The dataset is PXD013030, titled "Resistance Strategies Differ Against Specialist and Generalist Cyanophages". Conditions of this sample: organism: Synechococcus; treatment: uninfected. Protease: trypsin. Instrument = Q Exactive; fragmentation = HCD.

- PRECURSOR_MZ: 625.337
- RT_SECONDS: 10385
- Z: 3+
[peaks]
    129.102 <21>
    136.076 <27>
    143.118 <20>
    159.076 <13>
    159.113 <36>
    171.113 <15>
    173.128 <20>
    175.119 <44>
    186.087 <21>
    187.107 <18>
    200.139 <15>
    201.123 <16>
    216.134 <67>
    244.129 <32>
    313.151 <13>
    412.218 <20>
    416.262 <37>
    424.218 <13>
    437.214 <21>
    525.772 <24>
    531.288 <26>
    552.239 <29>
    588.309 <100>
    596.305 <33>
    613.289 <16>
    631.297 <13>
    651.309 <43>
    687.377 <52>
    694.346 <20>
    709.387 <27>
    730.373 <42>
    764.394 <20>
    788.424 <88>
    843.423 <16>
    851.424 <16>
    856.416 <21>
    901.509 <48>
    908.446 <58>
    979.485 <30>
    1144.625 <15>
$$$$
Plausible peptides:
1) (+57.02)-SVSVSNVGSVLTVGDGIAR (confidence 0.60)
Ion assignments: 143.118 (internal-GI-CO) | 159.113 (internal-VS-CO) | 171.113 (internal-GI) | 173.128 (internal-TV-CO) | 175.119 (y1) | 187.107 (internal-VS) | 201.123 (internal-TV) | 216.134 (a2) | 244.129 (b2) | 313.151 (b3-H2O) | 412.218 (b4-H2O) | 416.262 (y4) | 531.288 (y5) | 588.309 (y6) | 613.289 (b6-H2O) | 631.297 (b6) | 687.377 (y7) | 730.373 (b7) | 788.424 (y8) | 856.416 (b9-H2O) | 901.509 (y9) | 1144.625 (y12)